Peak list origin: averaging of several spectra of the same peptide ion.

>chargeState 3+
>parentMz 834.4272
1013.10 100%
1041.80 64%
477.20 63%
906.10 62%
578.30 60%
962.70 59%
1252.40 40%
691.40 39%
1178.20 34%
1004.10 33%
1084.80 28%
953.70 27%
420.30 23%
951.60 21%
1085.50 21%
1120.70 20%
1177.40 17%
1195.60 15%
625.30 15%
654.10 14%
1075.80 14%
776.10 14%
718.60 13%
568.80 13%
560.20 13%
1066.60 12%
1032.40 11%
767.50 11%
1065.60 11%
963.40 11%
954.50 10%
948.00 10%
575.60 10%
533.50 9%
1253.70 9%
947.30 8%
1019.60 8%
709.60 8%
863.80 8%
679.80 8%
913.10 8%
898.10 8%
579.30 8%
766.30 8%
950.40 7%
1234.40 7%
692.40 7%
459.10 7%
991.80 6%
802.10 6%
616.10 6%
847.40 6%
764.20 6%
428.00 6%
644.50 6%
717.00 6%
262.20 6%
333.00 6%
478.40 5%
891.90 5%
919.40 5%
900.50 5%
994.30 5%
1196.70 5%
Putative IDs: {"GHQSSVWAVLALGEDIFITGSADK": "99%"}
Chemical formula: C112H173N29O36
Intensity explained: 69%
Protein match: Ubiquitin homeostasis protein lub1 (lub1, O94289)
Residues whose order the peaks leave open: G1-L10, I16-F17
Fragment annotation: y2 = 262.20 | y4 = 420.30 | y5 = 477.20 | y5 isotope = 478.40 | b10 2+ = 533.50 | b11 2+ = 568.80 | y6 = 578.30 | b12 2+ = 625.30 | b13 2+ = 654.10 | y7 = 691.40 | y7 isotope = 692.40 | b14-H2O 2+ = 709.60 | b14 2+ = 718.60 | b15 2+ = 776.10 | b17 2+ = 906.10 | y9 = 951.60 | y18 2+ or b18-H2O 2+ = 953.70 | b18 2+ = 962.70 | b19-H2O 2+ = 1004.10 | b19 2+ = 1013.10 | b20 2+ = 1041.80 | b10 = 1065.60 | y10 = 1066.60 | b21 2+ = 1085.50 | b22 2+ = 1120.70 | b23 2+ = 1178.20 | y11 = 1195.60 | y11 isotope = 1196.70

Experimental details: This sample is of Schizosaccharomyces pombe origin. The fragmentation method was CID. The fragment scans are low resolution (about ±0.5 m/z).